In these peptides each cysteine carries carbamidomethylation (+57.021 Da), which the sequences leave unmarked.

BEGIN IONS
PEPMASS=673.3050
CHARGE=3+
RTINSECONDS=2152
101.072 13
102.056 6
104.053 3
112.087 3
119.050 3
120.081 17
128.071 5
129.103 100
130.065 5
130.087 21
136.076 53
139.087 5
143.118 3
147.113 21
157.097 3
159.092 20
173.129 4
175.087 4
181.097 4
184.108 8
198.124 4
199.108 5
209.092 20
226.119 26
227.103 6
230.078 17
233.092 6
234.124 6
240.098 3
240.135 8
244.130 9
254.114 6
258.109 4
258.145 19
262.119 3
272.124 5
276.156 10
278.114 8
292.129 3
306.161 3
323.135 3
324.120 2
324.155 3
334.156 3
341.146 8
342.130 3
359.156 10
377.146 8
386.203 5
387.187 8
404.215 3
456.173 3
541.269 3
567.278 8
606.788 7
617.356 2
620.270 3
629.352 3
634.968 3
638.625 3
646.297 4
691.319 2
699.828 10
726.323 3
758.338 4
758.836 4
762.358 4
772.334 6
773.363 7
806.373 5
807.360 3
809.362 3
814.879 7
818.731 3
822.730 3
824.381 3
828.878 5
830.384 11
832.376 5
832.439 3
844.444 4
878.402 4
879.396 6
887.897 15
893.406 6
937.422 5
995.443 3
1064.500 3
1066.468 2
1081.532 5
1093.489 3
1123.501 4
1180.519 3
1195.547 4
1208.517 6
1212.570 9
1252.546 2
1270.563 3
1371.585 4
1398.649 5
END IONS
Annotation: y1 (147.113), y2 (276.156), y3 (404.215), y4 (567.278), y6 (824.381), y8 (1081.532), y8(2+) (541.269), y9 (1212.570), y9(2+) (606.788), y10 (1398.649), y10(2+) (699.828), y11(2+) (773.363), y12(2+) (830.384), y13(2+) (887.897), y14(3+) (634.968), b2 (244.130), b3 (359.156), b5 (620.270), b11(2+) (726.323), y1-18 (129.103), y1-17 (130.087), y2-18 (258.145), y3-18 (386.203), y3-17 (387.187), y6-18 (806.373), y6-17 (807.360), y8-17 (1064.500), y9-17 (1195.547), y10-17(2+) (691.319), b2-18 (226.119), b2-17 (227.103), b3-18 (341.146), b3-17 (342.130), b4-17 (456.173), DN internal (230.078), NF-28 internal (234.124), QE-18 internal (240.098), QE internal (258.109), NF internal (262.119), YQ internal (292.129), FW-28 internal (306.161), FW internal (334.156), DNF internal (377.146), immonium Q (101.072), immonium E (102.056), immonium M (104.053), immonium R-17 (112.087), immonium F (120.081), immonium Y (136.076), immonium W (159.092)
Assignment: DKDNFWMTRQEYQEK, probability 99%
Molecular formula: C88H128N24O29S
Calculated mass: 2016.9000 Da
Precursor error: -3.4 ppm
Share of listed intensity explained: 70%
Neutral mass: 2016.893 Da
Order taken from the database: T8-R9, Q10-E11

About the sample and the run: Species of origin: Mus musculus. Sample conditions: fraction: SAX fraction pH 3. The protease used was trypsin. Fragmented by HCD.